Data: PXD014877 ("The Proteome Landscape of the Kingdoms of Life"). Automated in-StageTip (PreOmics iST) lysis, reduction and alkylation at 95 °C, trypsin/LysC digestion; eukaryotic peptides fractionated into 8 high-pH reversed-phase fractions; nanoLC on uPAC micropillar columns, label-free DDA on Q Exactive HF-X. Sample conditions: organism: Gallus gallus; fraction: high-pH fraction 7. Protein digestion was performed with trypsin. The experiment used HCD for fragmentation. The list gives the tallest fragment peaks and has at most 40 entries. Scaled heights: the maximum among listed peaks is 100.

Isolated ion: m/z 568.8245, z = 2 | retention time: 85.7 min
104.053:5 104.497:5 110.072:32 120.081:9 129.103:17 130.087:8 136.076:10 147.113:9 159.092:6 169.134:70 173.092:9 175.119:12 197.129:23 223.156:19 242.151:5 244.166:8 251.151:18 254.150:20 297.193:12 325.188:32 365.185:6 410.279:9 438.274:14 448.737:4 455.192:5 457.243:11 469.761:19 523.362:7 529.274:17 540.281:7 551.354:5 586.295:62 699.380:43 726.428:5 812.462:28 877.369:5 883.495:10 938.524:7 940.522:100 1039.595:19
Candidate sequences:
1) PVGALLGPGAER (confidence 99%)
Formula: C50H85N15O15; Monoisotopic mass: 1135.6350 Da; Share of listed intensity explained: 68%; Bonds covered: 8 of 11; Residues the ladder does not order: P8-E11
Fragment matches:
175.119 y1
529.274 y5
586.295 y6
699.380 y7
812.462 y8
883.495 y9
940.522 y10
1039.595 y11
197.129 b2
254.150 b3
325.188 b4
438.274 b5
551.354 b6
169.134 a2
297.193 a4
410.279 a5
523.362 a6
242.151 int(GAL)